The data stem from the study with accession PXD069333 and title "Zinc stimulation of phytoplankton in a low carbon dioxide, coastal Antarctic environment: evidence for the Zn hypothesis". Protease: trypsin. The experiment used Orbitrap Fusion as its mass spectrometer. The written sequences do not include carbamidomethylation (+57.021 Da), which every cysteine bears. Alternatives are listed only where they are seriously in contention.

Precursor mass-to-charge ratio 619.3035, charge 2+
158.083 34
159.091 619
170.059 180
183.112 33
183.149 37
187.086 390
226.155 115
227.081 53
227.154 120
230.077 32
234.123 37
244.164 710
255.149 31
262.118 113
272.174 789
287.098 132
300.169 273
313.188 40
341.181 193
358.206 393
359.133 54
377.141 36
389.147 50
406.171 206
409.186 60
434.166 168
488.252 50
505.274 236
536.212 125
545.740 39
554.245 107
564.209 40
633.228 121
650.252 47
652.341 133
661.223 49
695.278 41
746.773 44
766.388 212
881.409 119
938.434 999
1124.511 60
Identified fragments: 159.091 imm W, 226.155 y2-H2O, 230.077 internal DN, 234.123 internal NF-CO, 244.164 y2, 262.118 internal NF, 272.174 a2, 287.098 internal GDN, 300.169 b2, 341.181 y3-NH3, 358.206 y3, 359.133 internal WGD, 377.141 internal DNF, 409.186 internal NFF, 434.166 internal GDNF, 488.252 y4-NH3, 505.274 y4, 554.245 y9-NH3++, 652.341 y5, 766.388 y6, 881.409 y7, 938.434 y8, 1124.511 y9
Sequences that fit:
1. LWGDNFFNPK - 0.99
PTMs: none | Elemental formula: C60H80N14O15 | Precursor mass error: -0.3 ppm | Share of listed intensity explained: 77% | Bonds covered: 8 of 9 | Observed mass: 1236.592 Da | Residues whose order the peaks leave open: P9-K10